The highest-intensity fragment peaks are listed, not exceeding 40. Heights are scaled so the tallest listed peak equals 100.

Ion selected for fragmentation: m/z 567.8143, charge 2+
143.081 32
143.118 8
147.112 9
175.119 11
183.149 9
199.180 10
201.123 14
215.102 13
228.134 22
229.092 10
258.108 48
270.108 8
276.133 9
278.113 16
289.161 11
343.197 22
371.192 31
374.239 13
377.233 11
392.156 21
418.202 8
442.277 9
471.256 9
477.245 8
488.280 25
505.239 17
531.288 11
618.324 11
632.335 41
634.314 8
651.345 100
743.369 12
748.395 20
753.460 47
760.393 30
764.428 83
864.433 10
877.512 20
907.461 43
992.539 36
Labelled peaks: 147.112: y1 +K, 374.239: y3 +NI, 488.280: y4 +N, 651.345: y5 +Y, 764.428: y6 +L, 877.512: y7 +I, 992.539: y8 +D, 143.081: b1 +(+43.01)-V, 258.108: b2 +D, 371.192: b3 +I, 471.256: y4-NH3, 634.314: y5-NH3, 743.369: b6-H2O, 343.197: a3, 228.134: int. NI, 229.092: int. NN, 278.113: int. YN, 392.156: int. YNN, 505.239: int. LYNN
Proposed peptides: {"(+43.01)-VDILYNNIK": "90%"}
Theoretical neutral mass: 1133.6081 Da | Mass error: +5.3 ppm | Share of listed intensity explained: 61% | Protein's organism: Homo sapiens

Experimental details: Sample: Homo sapiens. Sample details: strain: NB4; material: cells; medium: RPMI-1640; method: label-free nanoLC-MS/MS, Q Exactive, Top10 HCD. Cleavage enzyme: trypsin. Tandem mass spectra were obtained by HCD.